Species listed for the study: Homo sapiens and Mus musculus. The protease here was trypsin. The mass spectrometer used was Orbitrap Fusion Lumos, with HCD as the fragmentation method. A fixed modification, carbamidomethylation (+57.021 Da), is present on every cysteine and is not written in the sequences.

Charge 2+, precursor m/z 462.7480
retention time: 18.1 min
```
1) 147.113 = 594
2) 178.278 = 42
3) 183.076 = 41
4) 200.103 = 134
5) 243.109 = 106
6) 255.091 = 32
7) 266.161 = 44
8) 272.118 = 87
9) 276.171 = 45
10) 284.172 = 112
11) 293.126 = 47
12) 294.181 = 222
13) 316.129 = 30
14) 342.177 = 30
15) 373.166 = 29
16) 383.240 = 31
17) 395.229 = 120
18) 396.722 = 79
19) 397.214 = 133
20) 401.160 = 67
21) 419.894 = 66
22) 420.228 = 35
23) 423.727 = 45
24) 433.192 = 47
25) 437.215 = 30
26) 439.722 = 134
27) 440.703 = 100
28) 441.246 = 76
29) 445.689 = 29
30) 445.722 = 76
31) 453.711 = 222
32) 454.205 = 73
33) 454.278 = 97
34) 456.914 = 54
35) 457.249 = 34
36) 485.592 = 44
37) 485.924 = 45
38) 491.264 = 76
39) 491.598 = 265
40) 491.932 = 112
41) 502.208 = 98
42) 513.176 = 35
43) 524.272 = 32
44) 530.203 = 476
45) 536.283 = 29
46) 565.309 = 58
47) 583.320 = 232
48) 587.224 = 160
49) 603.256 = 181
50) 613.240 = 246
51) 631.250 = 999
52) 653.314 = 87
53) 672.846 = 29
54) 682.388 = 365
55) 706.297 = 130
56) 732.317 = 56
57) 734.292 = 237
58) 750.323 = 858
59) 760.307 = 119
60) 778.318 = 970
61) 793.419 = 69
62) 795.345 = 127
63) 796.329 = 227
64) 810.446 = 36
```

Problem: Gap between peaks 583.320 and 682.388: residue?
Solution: The interval measures 99.068 and matches valine (V), residue mass 99.068.

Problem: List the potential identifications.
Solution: [Carbamyl]-AQVEAVHK
Match probability: 85%
Other possibilities: none close

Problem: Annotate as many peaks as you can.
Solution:
147.113,y1
243.109,b2
266.161,y2-H2O
284.172,y2
342.177,b3
383.240,y3
396.722,y7-H2O++
397.214,y7-NH3++
437.215,internal EAVH
454.278,y4
565.309,y5-H2O
583.320,y5
682.388,y6
793.419,y7-NH3
810.446,y7

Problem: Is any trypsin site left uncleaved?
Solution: It has none.

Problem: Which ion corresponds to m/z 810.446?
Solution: The ion at m/z 810.446 is y7, corresponding to the last 7 residues (QVEAVHK), charge 1+.